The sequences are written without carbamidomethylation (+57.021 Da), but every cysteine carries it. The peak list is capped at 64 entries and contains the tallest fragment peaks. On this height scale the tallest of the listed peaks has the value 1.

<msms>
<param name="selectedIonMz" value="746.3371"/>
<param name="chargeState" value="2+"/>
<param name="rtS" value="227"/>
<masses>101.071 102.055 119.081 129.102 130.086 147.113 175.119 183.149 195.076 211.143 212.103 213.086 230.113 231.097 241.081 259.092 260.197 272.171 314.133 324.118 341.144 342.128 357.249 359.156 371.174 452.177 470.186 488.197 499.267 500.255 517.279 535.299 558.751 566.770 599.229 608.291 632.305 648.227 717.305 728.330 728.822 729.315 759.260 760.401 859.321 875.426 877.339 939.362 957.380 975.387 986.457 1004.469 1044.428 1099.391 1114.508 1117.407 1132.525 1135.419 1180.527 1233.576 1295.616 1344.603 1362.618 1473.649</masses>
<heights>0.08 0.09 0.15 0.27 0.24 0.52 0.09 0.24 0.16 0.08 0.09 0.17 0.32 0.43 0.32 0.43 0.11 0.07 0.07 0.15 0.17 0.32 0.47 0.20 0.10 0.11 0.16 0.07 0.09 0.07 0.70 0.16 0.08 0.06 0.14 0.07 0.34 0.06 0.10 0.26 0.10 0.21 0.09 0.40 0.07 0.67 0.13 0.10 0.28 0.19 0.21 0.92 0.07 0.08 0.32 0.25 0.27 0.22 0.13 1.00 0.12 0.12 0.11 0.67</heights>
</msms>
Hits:
* EETQEDKDCPIK: firm, 99%
Mods: only the fixed ones
Formula: C60H98N16O26S
Theoretical neutral mass: 1490.6559 Da
Precursor mass error: +2.5 ppm
Matched intensity: 77%
Bond coverage: 11 of 11
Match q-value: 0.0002
Observed mass: 1490.660 Da
Annotated peaks: Q immonium at 101.071 | a1 at 102.055 | y1-H2O at 129.102 | y1-NH3 at 130.086 | y1 at 147.113 | int(PI-CO) at 183.149 | int(PI) at 211.143 | int(TQ-H2O) at 212.103 | int(TQ) at 230.113 | a2 at 231.097 | b2-H2O at 241.081 | b2 at 259.092 | y2 at 260.197 | int(ETQ-H2O) at 341.144 | b3-H2O at 342.128 | y3 at 357.249 | int(ETQ) at 359.156 | int(CPI) at 371.174 | b4-H2O at 470.186 | b4 at 488.197 | y4-H2O at 499.267 | y4-NH3 at 500.255 | y4 at 517.279 | y9++ at 566.770 | b5-H2O at 599.229 | y10-H2O++ at 608.291 | y5 at 632.305 | y6 at 760.401 | y7 at 875.426 | b8-H2O at 957.380 | b8 at 975.387 | y8-H2O at 986.457 | y8 at 1004.469 | y9-H2O at 1114.508 | b9-H2O at 1117.407 | y9 at 1132.525 | b9 at 1135.419 | y10 at 1233.576 | y11-H2O at 1344.603 | y11 at 1362.618

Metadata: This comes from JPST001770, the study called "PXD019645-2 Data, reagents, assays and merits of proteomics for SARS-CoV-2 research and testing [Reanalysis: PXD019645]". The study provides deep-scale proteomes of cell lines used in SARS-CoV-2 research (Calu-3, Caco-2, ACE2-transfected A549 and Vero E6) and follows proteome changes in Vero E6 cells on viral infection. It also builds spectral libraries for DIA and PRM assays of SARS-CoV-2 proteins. The protease here was trypsin. Mass spectrometer: Orbitrap Fusion Lumos.